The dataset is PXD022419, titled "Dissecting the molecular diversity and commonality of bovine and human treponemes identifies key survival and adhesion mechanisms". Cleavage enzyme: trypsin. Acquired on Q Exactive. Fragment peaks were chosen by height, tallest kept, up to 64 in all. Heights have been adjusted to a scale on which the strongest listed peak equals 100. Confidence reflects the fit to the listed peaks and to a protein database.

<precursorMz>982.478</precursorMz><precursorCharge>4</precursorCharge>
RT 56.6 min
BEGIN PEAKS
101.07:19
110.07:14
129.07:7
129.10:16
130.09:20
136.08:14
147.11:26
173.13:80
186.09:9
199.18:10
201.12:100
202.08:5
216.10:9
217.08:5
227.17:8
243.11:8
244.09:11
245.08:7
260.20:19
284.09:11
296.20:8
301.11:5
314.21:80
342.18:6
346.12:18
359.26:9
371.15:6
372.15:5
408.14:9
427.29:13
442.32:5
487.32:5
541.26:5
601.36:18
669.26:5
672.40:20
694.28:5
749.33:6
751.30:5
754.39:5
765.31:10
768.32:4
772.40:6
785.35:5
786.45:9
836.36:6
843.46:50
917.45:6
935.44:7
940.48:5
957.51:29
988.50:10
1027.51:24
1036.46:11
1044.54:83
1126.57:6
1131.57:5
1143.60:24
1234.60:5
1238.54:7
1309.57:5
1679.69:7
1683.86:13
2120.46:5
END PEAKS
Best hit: TVLLTDEYAGQDGASQSLADAHPSADAVVSNGNANQVIK
Reliability: 90%
Mods: none
Molecular formula: C165H264N48O63
Calculated mass: 3925.8930 Da
Explained intensity: 88%
Protein: Glycine reductase complex component B alpha and beta (HMPREF9195_00487, A0AA87TFS1)
Residues: 336-374
Order taken from the database: T1-V2, T5-E7, Y8-H22, P23-V28
Annotation: y1 147.11 | y2 260.20 | y3 359.26 | y4 487.32 | y5 601.36 | y6 672.40 | y7 786.45 | y8 843.46 | y9 957.51 | y10 1044.54 | y11 1143.60 | y17 1683.86 | b2 201.12 | b3 314.21 | b4 427.29 | b7 772.40 | y1-H2O 129.10 | y1-NH3 130.09 | y9-NH3 940.48 | y10-NH3 1027.51 | y11-NH3 1126.57 | b3-H2O 296.20 | b7-H2O 754.39 | b8-H2O 917.45 | b9-H2O 988.50 | a2 173.13 | int AG 129.07 | int GQ 186.09 | int LL-CO 199.18 | int SN 202.08 | int SQ 216.10 | int TD 217.08 | int LL 227.17 | int NQ 243.11 | int QD 244.09 | int DE 245.08 | int GQD 301.11 | int NQV 342.18 | int TDE 346.12 | int PSAD 371.15 | int DEY 408.14 | int PSADAV 541.26 | immonium Q 101.07 | immonium H 110.07 | immonium Y 136.08